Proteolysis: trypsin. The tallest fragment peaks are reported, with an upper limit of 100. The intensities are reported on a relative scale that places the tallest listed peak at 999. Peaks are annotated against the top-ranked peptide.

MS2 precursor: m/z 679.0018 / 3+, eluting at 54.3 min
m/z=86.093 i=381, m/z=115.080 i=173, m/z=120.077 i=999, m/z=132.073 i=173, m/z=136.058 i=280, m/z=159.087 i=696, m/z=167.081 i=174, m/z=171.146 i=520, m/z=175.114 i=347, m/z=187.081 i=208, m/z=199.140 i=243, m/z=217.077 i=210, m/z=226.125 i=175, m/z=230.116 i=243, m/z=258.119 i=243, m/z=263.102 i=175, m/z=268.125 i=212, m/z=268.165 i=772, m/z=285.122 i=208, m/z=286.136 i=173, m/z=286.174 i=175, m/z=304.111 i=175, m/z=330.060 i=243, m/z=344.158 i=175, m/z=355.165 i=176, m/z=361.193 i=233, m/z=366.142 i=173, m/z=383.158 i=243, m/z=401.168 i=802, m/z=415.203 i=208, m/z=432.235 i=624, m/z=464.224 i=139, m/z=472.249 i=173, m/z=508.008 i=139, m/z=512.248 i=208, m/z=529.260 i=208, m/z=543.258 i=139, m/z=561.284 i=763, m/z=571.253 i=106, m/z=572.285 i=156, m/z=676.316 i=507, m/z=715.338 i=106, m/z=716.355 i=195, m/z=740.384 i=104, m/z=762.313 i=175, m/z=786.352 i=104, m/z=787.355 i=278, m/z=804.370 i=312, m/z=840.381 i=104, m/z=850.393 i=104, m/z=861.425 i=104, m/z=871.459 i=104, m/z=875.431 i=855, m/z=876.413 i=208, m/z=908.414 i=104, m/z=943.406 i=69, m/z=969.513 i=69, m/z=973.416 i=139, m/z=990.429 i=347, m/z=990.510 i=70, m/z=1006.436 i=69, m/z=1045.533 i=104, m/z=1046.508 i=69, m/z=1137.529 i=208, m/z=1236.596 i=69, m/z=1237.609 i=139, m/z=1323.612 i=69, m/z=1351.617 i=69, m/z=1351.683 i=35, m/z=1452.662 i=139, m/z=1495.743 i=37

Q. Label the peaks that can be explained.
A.
175.114: y1 +R
361.193: y2 +W
432.235: y3 +A
561.284: y4 +E
676.316: y5 +D
804.370: y6 +Q
875.431: y7 +A
990.429: y8 +D
1137.529: y9 +F
1236.596: y10 +V
1351.617: y11 +D
1452.662: y12 +T
199.140: b2 +VV
286.174: b3 +S
1045.533: b10
344.158: y2-17
415.203: y3-17
543.258: y4-18
786.352: y6-18
787.355: y6-17
973.416: y8-17
268.165: b3-18
171.146: a2
263.102: int FD
304.111: int STD
401.168: int PSTD

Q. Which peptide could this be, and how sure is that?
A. VVSLPSTDVFDAQDEAWR
Probability correct: 0.99

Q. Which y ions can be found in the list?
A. y1, y2, y3, y4, y5, y6, y7, y8, y9, y10, y11 and y12.

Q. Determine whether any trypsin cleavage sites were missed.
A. Missed sites: 0.